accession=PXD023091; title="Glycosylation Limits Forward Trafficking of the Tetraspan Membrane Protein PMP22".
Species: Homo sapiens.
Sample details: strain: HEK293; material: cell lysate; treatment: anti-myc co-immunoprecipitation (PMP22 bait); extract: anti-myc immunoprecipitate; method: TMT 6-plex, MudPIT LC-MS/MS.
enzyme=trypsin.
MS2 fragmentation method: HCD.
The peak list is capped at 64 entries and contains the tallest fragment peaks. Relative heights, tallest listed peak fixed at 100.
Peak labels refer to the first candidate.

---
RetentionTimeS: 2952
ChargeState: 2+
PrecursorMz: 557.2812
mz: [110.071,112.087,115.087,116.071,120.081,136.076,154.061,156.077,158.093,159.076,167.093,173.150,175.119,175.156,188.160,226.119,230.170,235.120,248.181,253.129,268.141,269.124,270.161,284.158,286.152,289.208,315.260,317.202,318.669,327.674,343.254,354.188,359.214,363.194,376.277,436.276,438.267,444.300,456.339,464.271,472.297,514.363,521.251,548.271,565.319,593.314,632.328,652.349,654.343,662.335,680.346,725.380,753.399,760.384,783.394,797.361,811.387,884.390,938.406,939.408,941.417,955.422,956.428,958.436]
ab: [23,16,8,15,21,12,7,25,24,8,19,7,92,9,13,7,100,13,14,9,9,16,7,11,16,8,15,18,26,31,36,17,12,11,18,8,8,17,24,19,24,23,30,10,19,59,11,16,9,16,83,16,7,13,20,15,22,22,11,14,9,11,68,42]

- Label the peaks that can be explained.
  112.09 = Imm-R-NH3 | 120.08 = Imm-F | 158.09 = y1-NH3+ | 175.12 = y1+ | 230.17 = whole tag | 286.15 = y2-NH3+ | 289.21 = a1+ | 317.20 = b1+ | 436.28 = a2+ | 464.27 = b2+ | 521.25 = y4+ | 565.32 = a3+ | 593.31 = b3+ | 652.35 = a4+ | 662.34 = b4-H2O+ | 680.35 = b4+ | 783.39 = a5+ | 797.36 = y6+ | 811.39 = b5+

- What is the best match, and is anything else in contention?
  (+229.16)-SFESMQR
Confidence: secure
Could also be: none

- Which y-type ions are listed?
  y1, y4 and y6.